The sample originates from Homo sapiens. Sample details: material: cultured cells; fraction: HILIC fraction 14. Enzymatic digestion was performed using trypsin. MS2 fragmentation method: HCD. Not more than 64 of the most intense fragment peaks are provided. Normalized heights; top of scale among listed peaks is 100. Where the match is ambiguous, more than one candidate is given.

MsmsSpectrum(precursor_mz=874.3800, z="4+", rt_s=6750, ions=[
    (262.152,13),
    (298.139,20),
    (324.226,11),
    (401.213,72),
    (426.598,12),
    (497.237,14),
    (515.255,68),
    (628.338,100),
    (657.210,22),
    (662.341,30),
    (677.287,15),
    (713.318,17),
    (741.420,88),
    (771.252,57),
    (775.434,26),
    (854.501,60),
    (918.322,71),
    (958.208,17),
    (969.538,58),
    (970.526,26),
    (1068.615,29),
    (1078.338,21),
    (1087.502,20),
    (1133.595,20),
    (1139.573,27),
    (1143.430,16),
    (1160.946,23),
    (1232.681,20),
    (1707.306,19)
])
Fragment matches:
  401.21 y3
  515.26 y4
  628.34 y5
  741.42 y6
  854.50 y7
  969.54 y8
  1068.62 y9
  657.21 b6
  771.25 b7
  918.32 b8
  1078.34 b9
  298.14 internal-PEA
Top hit: HDDSSDNFC(cam)EADDIQSPEAEYVDLLLNPER with an M+1 precursor (prob. 0.90)
Mods: carbamidomethylation on C9 | Formula: C146H217N39O59S | Monoisotopic mass: 3492.4900 Da | Cleavages seen: 11 of 29 | Protein: ERO1-like protein alpha (ERO1A, Q96HE7) | Protein's organism: Homo sapiens | Measured neutral mass: 3493.491 Da (M+1 peak)